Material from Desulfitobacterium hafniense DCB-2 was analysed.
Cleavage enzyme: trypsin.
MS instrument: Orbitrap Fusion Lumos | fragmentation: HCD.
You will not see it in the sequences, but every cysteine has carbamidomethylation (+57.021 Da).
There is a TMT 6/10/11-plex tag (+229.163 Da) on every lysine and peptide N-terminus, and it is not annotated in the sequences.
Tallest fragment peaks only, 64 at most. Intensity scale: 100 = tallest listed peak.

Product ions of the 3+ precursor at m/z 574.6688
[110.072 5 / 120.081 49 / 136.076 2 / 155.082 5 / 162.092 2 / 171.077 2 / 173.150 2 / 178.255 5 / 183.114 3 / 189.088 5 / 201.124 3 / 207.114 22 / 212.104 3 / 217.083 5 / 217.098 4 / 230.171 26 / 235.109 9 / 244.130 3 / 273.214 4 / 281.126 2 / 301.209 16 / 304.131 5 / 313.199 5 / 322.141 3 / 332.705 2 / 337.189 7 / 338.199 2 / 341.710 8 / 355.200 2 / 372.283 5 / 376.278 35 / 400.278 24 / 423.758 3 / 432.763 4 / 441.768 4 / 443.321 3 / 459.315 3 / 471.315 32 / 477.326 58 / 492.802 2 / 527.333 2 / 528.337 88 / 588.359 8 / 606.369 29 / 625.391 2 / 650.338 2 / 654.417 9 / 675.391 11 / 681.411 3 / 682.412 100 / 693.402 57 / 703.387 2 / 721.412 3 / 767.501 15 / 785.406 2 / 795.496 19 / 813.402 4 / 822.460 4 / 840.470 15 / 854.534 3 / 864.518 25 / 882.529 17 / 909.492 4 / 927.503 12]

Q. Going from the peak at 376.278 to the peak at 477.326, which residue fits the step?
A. Peak-to-peak difference 101.048; matches threonine (T), residue mass 101.048.

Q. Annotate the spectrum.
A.
* 376.278 = y1
* 477.326 = y2
* 606.369 = y3
* 693.402 = y4
* 840.470 = y5
* 927.503 = y6
* 301.209 = b1
* 400.278 = b2
* 471.315 = b3
* 528.337 = b4
* 625.391 = b5
* 682.412 = b6
* 795.496 = b7
* 882.529 = b8
* 459.315 = y2-H2O
* 588.359 = y3-H2O
* 675.391 = y4-H2O
* 338.199 = y4-H2O++
* 822.460 = y5-H2O
* 909.492 = y6-H2O
* 864.518 = b8-H2O
* 273.214 = a1
* 372.283 = a2
* 443.321 = a3
* 654.417 = a6
* 767.501 = a7
* 854.534 = a8
* 155.082 = internal GP
* 183.114 = internal LS-H2O
* 189.088 = internal SE-CO
* 201.124 = internal LS
* 207.114 = internal SF-CO
* 212.104 = internal GPG
* 217.083 = internal SE
* 217.098 = internal SF-H2O
* 235.109 = internal SF
* 304.131 = internal SFS-H2O
* 322.141 = internal SFS
* 355.200 = internal PGLS
* 120.081 = imm F
* 230.171 = whole tag

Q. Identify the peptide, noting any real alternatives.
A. AVAGPGLSFSETK
How sure: secure
Next best: none in contention